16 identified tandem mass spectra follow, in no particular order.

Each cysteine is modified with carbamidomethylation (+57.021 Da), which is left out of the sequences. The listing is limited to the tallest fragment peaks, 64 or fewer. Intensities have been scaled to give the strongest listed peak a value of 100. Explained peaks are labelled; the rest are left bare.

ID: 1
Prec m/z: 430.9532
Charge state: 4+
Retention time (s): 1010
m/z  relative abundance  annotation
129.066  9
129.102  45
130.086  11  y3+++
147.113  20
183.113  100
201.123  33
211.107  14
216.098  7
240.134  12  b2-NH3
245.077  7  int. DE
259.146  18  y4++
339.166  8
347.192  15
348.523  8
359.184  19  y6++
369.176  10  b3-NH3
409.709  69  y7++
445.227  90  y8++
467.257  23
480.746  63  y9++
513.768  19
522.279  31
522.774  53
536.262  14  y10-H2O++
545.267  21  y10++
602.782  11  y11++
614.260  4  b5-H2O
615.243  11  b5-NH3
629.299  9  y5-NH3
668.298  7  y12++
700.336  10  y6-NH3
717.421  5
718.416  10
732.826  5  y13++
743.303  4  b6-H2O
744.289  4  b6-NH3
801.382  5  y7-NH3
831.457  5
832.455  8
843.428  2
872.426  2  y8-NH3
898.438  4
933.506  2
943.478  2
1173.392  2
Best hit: QKEMDEAATAEERGR 99%
Mods: none; Calculated monoisotopic mass: 1719.7846 Da; Share of listed intensity explained: 49%; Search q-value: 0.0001

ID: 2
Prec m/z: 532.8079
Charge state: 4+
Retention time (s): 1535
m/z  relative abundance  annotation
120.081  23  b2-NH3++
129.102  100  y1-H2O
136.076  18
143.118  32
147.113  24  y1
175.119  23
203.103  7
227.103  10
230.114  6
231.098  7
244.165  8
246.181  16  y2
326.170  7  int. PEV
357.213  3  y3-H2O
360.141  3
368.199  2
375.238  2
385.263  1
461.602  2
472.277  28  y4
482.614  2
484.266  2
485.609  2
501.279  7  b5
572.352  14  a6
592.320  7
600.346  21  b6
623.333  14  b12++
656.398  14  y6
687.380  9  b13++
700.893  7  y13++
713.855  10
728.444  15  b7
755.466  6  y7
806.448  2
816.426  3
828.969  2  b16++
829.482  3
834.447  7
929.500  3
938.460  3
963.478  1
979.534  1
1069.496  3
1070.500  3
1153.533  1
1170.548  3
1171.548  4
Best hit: RVTSGVKPASFDKVAIPEVK 90%
Mods: none; Calculated monoisotopic mass: 2127.2052 Da; Share of listed intensity explained: 63%; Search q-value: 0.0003

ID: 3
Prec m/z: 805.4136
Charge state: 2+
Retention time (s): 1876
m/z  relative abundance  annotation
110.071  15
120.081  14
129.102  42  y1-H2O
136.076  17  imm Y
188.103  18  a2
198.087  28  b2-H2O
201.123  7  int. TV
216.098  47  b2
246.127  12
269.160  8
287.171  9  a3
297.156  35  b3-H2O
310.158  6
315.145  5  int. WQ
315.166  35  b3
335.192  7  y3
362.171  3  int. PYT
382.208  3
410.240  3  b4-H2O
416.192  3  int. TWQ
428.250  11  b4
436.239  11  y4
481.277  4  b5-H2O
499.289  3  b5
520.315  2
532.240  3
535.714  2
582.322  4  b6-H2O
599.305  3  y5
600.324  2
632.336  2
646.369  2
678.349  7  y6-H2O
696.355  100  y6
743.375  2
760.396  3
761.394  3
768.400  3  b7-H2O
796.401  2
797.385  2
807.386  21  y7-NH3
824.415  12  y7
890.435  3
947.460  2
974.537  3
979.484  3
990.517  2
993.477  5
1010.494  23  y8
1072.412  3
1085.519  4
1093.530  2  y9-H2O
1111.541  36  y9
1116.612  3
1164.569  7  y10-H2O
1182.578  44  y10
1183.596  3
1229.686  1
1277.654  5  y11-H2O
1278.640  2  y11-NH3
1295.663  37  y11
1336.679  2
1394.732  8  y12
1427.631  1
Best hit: NTVLATWQPYTTSK 99%
Mods: none; Calculated monoisotopic mass: 1608.8148 Da; Share of listed intensity explained: 84%; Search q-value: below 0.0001

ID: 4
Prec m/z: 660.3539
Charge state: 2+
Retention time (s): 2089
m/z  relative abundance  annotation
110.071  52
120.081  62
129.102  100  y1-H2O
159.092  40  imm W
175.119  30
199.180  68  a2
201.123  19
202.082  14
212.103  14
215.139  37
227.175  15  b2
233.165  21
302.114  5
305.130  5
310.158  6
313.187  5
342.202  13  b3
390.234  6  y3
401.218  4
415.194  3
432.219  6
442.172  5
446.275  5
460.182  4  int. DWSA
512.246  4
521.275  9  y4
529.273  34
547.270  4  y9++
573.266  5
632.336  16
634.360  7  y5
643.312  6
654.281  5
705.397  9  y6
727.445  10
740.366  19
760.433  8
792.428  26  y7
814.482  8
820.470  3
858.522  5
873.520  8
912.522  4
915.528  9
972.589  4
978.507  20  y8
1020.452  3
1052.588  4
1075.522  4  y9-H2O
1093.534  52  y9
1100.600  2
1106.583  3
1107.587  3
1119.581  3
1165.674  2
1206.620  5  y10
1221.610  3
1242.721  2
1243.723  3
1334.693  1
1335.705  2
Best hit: LIDWSALMDKK 99%
Mods: none; Calculated monoisotopic mass: 1318.6955 Da; Share of listed intensity explained: 45%; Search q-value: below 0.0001

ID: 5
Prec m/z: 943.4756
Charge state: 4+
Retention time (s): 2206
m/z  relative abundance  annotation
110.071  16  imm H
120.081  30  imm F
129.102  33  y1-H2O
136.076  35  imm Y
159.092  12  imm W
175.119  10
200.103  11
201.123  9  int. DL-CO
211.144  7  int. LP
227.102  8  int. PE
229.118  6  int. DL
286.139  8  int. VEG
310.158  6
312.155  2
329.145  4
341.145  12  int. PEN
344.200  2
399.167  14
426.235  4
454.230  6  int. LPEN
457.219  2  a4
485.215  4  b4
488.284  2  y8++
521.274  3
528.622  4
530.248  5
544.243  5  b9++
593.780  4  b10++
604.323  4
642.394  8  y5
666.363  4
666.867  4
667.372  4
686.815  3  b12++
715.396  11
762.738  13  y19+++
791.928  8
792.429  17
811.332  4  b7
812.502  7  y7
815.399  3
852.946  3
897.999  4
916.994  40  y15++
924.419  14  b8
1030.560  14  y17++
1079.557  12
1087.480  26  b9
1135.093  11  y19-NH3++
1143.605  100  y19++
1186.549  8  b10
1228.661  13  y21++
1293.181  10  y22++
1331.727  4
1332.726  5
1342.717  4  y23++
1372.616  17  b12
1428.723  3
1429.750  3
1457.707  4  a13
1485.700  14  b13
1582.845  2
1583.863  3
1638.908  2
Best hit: FEAHPNDLYVEGLPENIPFRSPSWYGIPRLEK 90%
Mods: none; Calculated monoisotopic mass: 3769.8893 Da; Share of listed intensity explained: 76%; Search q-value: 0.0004

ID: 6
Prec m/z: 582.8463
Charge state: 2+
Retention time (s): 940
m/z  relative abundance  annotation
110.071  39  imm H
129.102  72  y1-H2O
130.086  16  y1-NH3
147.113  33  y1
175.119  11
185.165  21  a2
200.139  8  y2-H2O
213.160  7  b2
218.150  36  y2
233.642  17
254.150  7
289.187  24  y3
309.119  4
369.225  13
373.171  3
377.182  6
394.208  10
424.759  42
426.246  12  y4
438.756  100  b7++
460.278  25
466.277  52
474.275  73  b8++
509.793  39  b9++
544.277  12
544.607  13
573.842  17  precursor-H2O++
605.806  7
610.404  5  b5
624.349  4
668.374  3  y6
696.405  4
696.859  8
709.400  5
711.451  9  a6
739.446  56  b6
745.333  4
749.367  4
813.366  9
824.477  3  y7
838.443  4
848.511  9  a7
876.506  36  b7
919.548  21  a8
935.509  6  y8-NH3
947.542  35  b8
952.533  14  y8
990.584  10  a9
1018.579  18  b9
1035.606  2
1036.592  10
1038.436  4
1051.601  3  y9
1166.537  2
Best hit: LVQRLEHAAK 99%
Mods: none; Calculated monoisotopic mass: 1163.6775 Da; Share of listed intensity explained: 72%; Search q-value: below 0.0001

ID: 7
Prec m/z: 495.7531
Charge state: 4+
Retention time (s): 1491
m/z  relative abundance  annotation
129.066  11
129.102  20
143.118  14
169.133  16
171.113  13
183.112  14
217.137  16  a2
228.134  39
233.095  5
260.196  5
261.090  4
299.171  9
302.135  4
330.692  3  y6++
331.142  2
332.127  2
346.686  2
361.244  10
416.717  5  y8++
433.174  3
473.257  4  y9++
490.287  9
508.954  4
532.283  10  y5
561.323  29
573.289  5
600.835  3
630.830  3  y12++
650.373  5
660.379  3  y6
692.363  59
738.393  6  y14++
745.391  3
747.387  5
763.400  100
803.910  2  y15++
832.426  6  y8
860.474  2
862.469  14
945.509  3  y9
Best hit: LMEMSKDSLLGDKGQTAR 90%
Mods: none; Calculated monoisotopic mass: 1978.9816 Da; Share of listed intensity explained: 13%; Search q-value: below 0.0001

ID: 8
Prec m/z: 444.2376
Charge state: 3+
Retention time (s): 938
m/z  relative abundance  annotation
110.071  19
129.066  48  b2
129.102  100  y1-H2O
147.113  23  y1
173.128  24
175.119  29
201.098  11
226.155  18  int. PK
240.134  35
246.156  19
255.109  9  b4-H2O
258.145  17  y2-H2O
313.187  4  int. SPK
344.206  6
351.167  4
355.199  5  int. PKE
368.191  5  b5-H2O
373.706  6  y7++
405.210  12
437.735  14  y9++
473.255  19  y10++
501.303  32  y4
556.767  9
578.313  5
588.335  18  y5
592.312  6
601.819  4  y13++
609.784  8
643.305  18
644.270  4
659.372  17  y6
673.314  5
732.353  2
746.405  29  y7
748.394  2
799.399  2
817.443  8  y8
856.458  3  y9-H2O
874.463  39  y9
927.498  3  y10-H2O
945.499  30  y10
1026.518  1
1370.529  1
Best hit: GAGSIAGASASPKEK 99%
Mods: none; Calculated monoisotopic mass: 1329.6888 Da; Share of listed intensity explained: 67%; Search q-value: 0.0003

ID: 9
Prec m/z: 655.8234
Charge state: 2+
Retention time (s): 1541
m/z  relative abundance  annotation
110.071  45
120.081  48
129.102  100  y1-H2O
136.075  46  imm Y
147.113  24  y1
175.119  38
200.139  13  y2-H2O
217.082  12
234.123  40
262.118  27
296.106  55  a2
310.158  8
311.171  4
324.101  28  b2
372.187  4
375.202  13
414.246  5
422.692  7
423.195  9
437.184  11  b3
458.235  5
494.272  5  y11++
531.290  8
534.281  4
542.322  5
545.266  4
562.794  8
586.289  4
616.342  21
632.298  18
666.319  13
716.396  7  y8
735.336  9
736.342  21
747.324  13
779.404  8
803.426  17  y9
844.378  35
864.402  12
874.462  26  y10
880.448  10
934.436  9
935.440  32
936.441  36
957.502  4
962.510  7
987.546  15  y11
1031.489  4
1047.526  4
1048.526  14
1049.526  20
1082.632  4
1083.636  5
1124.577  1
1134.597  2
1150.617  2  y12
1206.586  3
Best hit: CYIASAGADALAK 99%
Mods: only the fixed ones; Calculated monoisotopic mass: 1309.6336 Da; Share of listed intensity explained: 37%; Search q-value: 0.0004

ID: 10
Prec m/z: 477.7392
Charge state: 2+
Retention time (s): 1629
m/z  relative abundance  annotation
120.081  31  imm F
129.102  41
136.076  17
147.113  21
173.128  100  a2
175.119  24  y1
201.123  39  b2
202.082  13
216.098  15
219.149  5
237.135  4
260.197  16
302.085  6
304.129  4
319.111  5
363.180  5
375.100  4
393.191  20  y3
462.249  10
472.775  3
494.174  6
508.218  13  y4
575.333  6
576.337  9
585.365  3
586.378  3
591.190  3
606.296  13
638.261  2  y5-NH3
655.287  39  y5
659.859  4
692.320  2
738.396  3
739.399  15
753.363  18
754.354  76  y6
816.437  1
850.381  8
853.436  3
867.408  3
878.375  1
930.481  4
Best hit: TVVFDSMR 99%
Mods: none; Calculated monoisotopic mass: 953.4641 Da; Share of listed intensity explained: 56%; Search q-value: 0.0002

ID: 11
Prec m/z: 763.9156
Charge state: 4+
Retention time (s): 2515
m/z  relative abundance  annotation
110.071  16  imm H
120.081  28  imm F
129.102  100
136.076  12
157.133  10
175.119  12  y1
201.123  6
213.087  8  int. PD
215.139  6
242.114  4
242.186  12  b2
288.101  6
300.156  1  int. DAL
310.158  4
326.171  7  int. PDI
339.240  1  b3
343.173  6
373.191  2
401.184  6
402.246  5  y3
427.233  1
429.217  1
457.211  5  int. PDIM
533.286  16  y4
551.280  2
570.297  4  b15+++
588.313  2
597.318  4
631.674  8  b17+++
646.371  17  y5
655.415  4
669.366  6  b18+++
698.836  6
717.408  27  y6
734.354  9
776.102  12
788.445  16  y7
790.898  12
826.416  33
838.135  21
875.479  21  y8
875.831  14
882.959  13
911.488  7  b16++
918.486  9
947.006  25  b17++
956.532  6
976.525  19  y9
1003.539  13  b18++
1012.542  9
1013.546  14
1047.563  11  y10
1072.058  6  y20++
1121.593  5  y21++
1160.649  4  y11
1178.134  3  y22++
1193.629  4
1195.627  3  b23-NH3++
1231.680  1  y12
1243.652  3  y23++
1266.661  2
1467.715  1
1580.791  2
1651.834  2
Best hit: LKPDIMIVHGDRFDALALATSAALMNIR 99%
Mods: none; Calculated monoisotopic mass: 3051.6362 Da; Share of listed intensity explained: 47%; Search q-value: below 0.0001

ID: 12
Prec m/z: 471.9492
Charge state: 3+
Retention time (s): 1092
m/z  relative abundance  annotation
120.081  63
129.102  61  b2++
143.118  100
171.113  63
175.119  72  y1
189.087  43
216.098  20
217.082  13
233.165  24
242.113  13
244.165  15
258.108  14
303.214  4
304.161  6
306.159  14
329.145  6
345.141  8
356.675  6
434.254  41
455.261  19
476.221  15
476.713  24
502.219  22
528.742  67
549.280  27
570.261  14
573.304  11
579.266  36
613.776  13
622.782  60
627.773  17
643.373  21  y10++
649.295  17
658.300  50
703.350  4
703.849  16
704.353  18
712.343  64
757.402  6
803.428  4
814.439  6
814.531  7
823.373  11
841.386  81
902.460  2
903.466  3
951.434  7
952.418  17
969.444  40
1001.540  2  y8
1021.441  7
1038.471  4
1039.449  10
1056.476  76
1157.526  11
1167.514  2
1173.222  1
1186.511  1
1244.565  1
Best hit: KKRPPLQEYVR 90%
Mods: none; Calculated monoisotopic mass: 1412.8252 Da; Share of listed intensity explained: 11%; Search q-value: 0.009

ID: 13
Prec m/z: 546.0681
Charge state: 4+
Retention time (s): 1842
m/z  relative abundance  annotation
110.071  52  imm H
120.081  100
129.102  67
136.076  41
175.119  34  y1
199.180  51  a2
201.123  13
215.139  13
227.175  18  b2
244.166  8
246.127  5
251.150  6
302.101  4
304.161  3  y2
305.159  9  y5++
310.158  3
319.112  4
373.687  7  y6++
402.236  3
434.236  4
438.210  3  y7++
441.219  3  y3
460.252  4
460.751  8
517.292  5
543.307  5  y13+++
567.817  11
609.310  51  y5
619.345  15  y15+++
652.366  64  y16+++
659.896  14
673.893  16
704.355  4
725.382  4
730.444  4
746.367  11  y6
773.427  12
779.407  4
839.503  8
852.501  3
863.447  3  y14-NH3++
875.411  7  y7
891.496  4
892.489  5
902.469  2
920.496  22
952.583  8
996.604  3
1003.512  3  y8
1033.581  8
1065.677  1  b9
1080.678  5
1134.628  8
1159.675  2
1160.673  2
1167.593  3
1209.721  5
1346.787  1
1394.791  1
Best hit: LIVLDRLIELKEHPAHER 99%
Mods: none; Calculated monoisotopic mass: 2180.2430 Da; Share of listed intensity explained: 43%; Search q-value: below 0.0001

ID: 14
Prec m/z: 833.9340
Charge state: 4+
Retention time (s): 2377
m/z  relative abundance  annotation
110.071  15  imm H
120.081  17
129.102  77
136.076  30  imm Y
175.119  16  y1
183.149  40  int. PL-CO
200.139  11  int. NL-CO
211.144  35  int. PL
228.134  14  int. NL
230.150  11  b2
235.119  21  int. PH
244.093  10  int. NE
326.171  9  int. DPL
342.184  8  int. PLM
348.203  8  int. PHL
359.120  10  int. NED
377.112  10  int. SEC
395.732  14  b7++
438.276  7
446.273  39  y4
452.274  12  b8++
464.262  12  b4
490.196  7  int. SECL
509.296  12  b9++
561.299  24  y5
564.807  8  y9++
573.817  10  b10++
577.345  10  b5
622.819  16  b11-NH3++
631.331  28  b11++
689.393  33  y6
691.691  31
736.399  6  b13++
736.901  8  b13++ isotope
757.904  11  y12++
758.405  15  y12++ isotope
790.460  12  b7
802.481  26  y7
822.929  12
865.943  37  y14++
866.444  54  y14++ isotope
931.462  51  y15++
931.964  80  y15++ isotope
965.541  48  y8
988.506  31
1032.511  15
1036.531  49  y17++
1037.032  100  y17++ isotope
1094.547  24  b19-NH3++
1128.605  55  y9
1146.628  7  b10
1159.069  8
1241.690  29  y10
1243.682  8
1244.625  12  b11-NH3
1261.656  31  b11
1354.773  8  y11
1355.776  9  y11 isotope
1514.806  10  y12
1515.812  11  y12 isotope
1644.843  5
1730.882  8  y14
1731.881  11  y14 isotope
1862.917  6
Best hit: KTPHLVNLNEDPLMSECLLYYIKDGITR 99%
Mods: only the fixed ones; Calculated monoisotopic mass: 3331.6945 Da; Share of listed intensity explained: 85%; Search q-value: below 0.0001

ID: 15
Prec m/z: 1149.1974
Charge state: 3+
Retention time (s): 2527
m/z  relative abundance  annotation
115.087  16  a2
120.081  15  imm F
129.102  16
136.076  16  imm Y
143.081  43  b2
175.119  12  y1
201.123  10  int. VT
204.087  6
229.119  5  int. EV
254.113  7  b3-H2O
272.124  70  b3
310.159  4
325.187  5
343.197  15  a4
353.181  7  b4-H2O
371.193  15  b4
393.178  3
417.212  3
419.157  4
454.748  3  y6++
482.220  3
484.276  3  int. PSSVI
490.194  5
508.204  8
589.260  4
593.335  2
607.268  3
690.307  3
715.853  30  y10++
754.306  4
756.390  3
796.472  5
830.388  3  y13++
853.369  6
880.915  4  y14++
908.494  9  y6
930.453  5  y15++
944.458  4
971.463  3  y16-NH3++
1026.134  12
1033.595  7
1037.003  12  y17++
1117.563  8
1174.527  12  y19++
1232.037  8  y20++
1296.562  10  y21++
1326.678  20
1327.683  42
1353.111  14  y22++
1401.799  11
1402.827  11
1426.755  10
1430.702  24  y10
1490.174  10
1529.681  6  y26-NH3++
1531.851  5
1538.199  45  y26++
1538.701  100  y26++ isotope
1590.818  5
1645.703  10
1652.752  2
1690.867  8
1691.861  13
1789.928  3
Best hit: AAEVPSSVIEDCDNVVTGGDPFYDRFPWFR 90%
Mods: only the fixed ones; Calculated monoisotopic mass: 3444.5721 Da; Share of listed intensity explained: 66%; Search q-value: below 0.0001

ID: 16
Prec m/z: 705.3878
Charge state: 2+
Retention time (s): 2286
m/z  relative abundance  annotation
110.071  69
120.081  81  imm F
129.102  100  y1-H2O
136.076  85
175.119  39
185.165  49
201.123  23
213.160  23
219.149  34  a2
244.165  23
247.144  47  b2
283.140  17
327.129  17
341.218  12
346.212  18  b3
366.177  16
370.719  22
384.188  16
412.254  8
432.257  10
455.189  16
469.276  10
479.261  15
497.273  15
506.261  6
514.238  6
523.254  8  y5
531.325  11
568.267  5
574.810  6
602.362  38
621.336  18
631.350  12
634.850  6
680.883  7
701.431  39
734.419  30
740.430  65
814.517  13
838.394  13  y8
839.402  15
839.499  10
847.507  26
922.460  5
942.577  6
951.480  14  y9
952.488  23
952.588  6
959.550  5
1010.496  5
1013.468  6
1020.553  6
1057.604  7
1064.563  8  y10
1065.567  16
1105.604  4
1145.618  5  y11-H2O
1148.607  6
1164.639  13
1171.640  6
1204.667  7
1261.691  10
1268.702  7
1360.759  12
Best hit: VFVILSVEMASSK 90%
Mods: none; Calculated monoisotopic mass: 1408.7636 Da; Share of listed intensity explained: 26%; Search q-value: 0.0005

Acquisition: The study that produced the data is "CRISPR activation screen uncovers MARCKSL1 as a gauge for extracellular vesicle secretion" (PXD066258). organism=Homo sapiens. Proteolytic enzyme: trypsin. Fragmentation mode: HCD.